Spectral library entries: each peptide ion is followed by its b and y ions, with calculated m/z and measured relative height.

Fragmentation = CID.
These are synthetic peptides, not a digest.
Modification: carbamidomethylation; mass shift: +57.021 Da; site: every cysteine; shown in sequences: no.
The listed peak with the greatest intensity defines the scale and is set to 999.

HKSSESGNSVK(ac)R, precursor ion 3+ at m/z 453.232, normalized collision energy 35
173.116 40 y2++
175.119 90 y1
177.100 20 b3++
222.650 70 y3++
266.161 100 b2
285.138 70 b5++
323.188 110 y5++
328.654 50 b6++
345.224 470 y2
351.698 20 y6++
353.193 70 b3
357.164 170 b7++
395.214 120 y7++
414.186 310 b8++
440.225 180 b4
444.293 999 y3
457.702 20 b9++
459.736 40 y8++
503.252 20 y9++
531.325 470 y4
546.768 80 y10++
569.268 220 b5
592.289 40 b11++
610.815 60 y11++
645.368 180 y5
656.300 90 b6
702.389 150 y6
713.321 90 b7
789.421 60 y7
827.364 60 b8
914.396 20 b9

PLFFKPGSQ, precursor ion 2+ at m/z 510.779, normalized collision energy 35
211.144 200 b2
358.213 110 b3
388.183 130 y4
405.711 20 y7++
437.745 20 b8++
462.253 20 y8++
516.278 30 y5
633.376 40 b5
663.346 320 y6
810.414 999 y7
874.482 40 b8
923.499 90 y8

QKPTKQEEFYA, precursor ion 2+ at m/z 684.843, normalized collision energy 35
253.118 130 y2
257.161 110 b2
356.211 30 b6++
400.187 30 y3
420.732 40 b7++
455.261 20 b4
485.254 100 b8++
508.240 10 y8++
529.229 20 y4
556.767 60 y9++
558.788 340 b9++
583.356 110 b5
620.814 60 y10++
640.320 999 b10++
658.272 30 y5
711.415 100 b6
786.330 30 y6
840.457 100 b7
969.500 240 b8
1112.526 30 y9
1116.568 250 b9

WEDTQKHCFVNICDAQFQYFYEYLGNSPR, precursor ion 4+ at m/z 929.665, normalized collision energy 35
272.172 78 y2
359.204 140 y3
403.711 31 y7++
468.233 16 y8++
473.247 156 y4
530.268 780 y5
532.204 47 b4
549.764 16 y9++
616.761 62 b9++
623.299 62 y10++
643.352 312 y6
660.262 47 b5
666.296 47 b10++
678.293 31 b16+++
704.830 31 y11++
723.317 78 b11++
727.316 109 b17+++
768.859 31 y12++
770.002 140 b18+++
779.859 78 b12++
788.357 140 b6
806.416 297 y7
824.356 500 b19+++
842.394 31 y13++
859.874 94 b13++
873.379 593 b20+++
906.423 94 y14++
917.388 172 b14++
935.458 31 y8
941.942 31 y15++
952.906 31 b15++
970.748 562 b22+++
976.767 78 y23+++
999.455 47 y16++
1016.936 328 b16++
1019.465 156 y24+++
1025.102 827 b23+++
1062.152 31 y25+++
1079.470 31 y17++
1081.804 203 b25+++
1085.447 62 b8
1090.470 203 b17++
1095.834 62 y26+++
1098.521 250 y9
1119.818 905 b26+++
1134.177 78 y27+++
1136.012 62 y18++
1148.829 999 b27+++
1154.499 359 b18++
1181.180 62 b28+++
1193.034 31 y19++
1232.515 31 b9
1236.031 297 b19++
1242.568 47 y20++
1245.590 125 y10
1309.565 219 b20++
1331.584 31 b10
1391.097 62 b21++
1408.653 16 y11
1455.618 62 b22++
1464.647 31 y23++
1537.150 94 b23++

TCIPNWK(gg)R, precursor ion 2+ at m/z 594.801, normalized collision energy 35
262.086 220 b2
375.170 180 b3
407.720 50 y5++
417.257 30 y2
464.262 80 y6++
472.222 20 b4
544.277 20 y7++
586.265 190 b5
603.336 20 y3
717.379 30 y4
772.345 20 b6
814.432 999 y5
927.516 150 y6
1014.483 30 b7

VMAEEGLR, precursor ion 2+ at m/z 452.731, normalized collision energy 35
175.119 20 y1
231.116 240 b2
302.153 40 b3
337.677 20 y6++
345.224 50 y3
403.197 50 y7++
431.196 40 b4
474.267 70 y4
560.238 20 b5
603.310 120 y5
674.347 999 y6
730.344 10 b7
805.387 60 y7

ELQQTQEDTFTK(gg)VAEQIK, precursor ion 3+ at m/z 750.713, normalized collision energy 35
243.134 30 b2
260.197 20 y2
344.205 20 y6++
371.193 50 b3
388.255 40 y3
465.274 140 y7++
499.251 40 b4
515.798 200 y8++
517.298 210 y4
588.335 360 y5
589.332 190 y9++
600.299 30 b5
639.856 110 y10++
687.404 240 y6
697.370 170 y11++
728.357 70 b6
761.891 100 y12++
782.368 20 b12++
825.920 310 y13++
831.902 20 b13++
857.400 40 b7
867.421 40 b14++
876.444 999 y14++
929.541 50 y7
931.942 320 b15++
940.473 280 y15++
972.427 30 b8
995.971 140 b16++
1004.503 230 y16++
1030.589 50 y8
1052.513 50 b17++
1061.045 20 y17++
1073.475 20 b9
1177.658 20 y9
1220.543 10 b10

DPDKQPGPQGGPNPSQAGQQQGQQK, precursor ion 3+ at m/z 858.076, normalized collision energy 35
328.114 20 b3
341.164 20 b6++
451.228 40 y8++
456.209 130 b4
460.251 60 y4
550.776 20 y10++
584.267 230 b5
587.778 10 b12++
588.310 60 y5
642.818 260 y12++
644.799 40 b13++
681.320 40 b6
693.326 20 b14++
699.840 30 y13++
716.369 30 y6
736.842 60 b15++
738.342 60 b7
748.366 140 y14++
776.877 140 y15++
800.871 80 b16++
805.388 230 y16++
836.390 150 b17++
844.427 20 y7
901.449 200 y8
917.943 150 y18++
928.930 60 b19++
946.454 90 y19++
963.453 90 b9
972.486 160 y9
992.959 60 b20++
994.980 999 y20++
1020.474 70 b10
1056.988 70 b21++
1059.010 80 y21++
1077.496 50 b11
1085.499 20 b22++
1100.544 40 y10
1123.057 10 y22++
1149.528 30 b23++
1180.571 30 y23++
1187.576 10 y11
1213.558 60 b24++
1284.629 70 y12
1288.592 80 b13

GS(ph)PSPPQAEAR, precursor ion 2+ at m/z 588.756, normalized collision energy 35
175.119 60 y1
225.027 20 b2
246.156 130 y2
287.651 30 y5++
375.199 50 y3
384.704 549 y7++
409.112 160 b4
428.220 20 y8++
446.236 120 y4
476.746 999 y9++
506.165 40 b5
560.245 460 y10++
574.294 140 y5
603.217 10 b6
671.347 70 y6
731.276 50 b7
768.400 999 y7
802.313 30 b8
855.432 80 y8
931.356 80 b9
952.485 10 y9
1002.393 70 b10

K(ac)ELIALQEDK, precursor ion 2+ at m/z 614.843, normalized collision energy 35
262.140 70 y2
300.155 340 b2
355.726 10 b6++
391.182 90 y3
413.239 549 b3
484.277 50 b8++
519.241 230 y4
526.324 330 b4
597.361 310 b5
632.325 300 y5
703.362 999 y6
710.445 160 b6
816.446 579 y7
838.503 110 b7
929.530 909 y8
967.546 70 b8
1058.573 50 y9
1082.573 60 b9

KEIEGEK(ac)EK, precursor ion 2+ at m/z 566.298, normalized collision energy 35
258.145 80 b2
276.155 40 y2
371.229 50 b3
428.724 30 b7++
437.729 40 y7++
446.261 80 y3
493.245 30 b8++
500.271 60 b4
502.251 50 y8++
557.293 999 b5
575.304 80 y4
632.325 240 y5
686.336 60 b6
761.368 190 y6
856.441 60 b7
874.452 420 y7
985.484 210 b8
1003.494 430 y8

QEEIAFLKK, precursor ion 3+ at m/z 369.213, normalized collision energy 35
194.650 64 y3++
268.184 290 y4++
275.208 32 y2
303.702 999 y5++
360.244 258 y6++
388.292 161 y3
424.766 548 y7++
480.263 64 b8++
489.287 97 y8++
500.235 64 b4
535.360 193 y4
606.397 32 y5

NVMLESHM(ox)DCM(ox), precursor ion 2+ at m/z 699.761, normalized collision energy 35
214.119 110 b2
326.084 200 y2
345.159 480 b3
406.622 20 y6++
441.111 60 y3
458.243 190 b4
471.144 40 y7++
479.710 20 b8++
527.686 90 y8++
537.223 80 b9++
587.286 370 b5
588.146 280 y4
593.206 999 y9++
617.238 290 b10++
642.740 240 y10++
674.318 250 b6
725.205 270 y5
811.377 150 b7
812.237 519 y6
941.280 629 y7
958.412 50 b8
1054.364 619 y8
1073.439 470 b9
1185.404 649 y9
1233.470 629 b10

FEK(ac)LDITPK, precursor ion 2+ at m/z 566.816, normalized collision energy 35
244.166 240 y2
277.118 240 b2
345.213 340 y3
428.761 340 y7++
447.224 589 b3
458.297 240 y4
493.282 80 y8++
560.308 40 b4
573.324 220 y5
675.335 220 b5
686.408 739 y6
788.419 170 b6
856.514 999 y7
889.467 170 b7
985.556 50 y8
986.519 30 b8